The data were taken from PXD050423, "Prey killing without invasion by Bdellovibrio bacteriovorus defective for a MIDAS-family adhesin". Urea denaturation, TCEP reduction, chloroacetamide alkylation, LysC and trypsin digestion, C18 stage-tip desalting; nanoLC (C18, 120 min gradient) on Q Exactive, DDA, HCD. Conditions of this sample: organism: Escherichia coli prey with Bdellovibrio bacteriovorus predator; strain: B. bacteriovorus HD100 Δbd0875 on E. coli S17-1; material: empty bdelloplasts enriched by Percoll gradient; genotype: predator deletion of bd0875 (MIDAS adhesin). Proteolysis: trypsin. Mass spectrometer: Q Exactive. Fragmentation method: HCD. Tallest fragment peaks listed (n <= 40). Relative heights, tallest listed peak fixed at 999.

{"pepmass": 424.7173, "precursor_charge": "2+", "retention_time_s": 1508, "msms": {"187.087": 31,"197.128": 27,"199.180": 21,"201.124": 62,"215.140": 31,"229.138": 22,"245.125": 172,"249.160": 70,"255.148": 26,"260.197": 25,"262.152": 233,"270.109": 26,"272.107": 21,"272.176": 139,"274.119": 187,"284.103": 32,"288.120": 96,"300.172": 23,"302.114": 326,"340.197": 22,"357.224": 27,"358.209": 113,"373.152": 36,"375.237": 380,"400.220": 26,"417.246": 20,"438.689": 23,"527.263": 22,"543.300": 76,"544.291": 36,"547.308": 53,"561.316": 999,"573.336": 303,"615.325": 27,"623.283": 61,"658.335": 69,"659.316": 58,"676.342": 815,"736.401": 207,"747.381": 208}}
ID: TADWLSR - 0.99
Mods: none
Elemental formula: C37H57N11O12
Monoisotopic mass: 847.4188 Da
Precursor mass error: +1.4 ppm
Intensity explained: 79%
Cleavages seen: 5 of 6
Neutral mass: 847.420 Da
Order not fixed by the main ion series: S6-R7
Fragment matches:
  561.316 y4
  676.342 y5
  375.237 y3
  302.114 DW internal
  262.152 y2
  747.381 y6
  274.119 DW-CO internal
  245.125 y2-NH3
  272.176 WL-CO internal
  358.209 y3-NH3
  288.120 b3
  543.300 y4-H2O
  658.335 y5-H2O
  201.124 LS internal
  659.316 y5-NH3
  373.152 ADW internal
  544.291 y4-NH3
  357.224 y3-H2O
  270.109 b3-H2O
  300.172 WL internal